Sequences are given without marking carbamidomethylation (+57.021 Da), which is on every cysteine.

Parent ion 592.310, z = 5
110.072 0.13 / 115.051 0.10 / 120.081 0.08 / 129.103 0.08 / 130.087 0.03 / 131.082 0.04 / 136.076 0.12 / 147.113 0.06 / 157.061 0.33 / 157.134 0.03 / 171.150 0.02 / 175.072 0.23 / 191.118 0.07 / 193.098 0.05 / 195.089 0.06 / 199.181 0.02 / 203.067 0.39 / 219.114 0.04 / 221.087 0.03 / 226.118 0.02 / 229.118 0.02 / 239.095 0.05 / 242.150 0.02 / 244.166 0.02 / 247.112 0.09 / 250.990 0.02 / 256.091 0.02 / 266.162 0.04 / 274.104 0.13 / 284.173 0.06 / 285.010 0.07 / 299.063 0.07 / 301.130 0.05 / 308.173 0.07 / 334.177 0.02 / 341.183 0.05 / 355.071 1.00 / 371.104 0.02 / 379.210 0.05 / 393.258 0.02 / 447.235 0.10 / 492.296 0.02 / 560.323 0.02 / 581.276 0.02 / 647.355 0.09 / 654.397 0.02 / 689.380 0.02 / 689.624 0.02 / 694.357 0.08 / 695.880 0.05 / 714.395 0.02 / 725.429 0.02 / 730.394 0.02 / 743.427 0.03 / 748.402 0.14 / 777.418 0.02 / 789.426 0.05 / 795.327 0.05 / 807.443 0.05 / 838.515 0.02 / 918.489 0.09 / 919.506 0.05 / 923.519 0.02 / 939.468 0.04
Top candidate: SDALGHILPQLGK[Acetyl]DWTHQGITSLYHK, 0.90
Monoisotopic mass: 2956.5195 Da
Cleavages seen: 11 of 25
Source protein: Phosphatidate phosphatase LPIN3 (LPIN3, Q9BQK8)
Measured neutral mass: 2956.514 Da
Order not shown by the fragments: S1-D2, L4-H6, P9-I20
Peak annotations: [(110.072, "imm. H"), (129.103, "y1-H2O"), (130.087, "y1-NH3"), (136.076, "imm. Y"), (147.113, "y1"), (175.072, "a2"), (203.067, "b2"), (242.150, "int ALG"), (256.091, "b3-H2O"), (266.162, "y2-H2O"), (274.104, "b3"), (284.173, "y2"), (308.173, "int LGH"), (379.210, "int ALGH"), (447.235, "y3"), (560.323, "y4"), (581.276, "b6"), (647.355, "y5"), (694.357, "b7"), (730.394, "y6-H2O"), (748.402, "y6"), (789.426, "b8-H2O"), (807.443, "b8")]

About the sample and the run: In terms of species, the sample is from Homo sapiens. Proteolytic enzyme: trypsin. MS2 fragmentation method: HCD.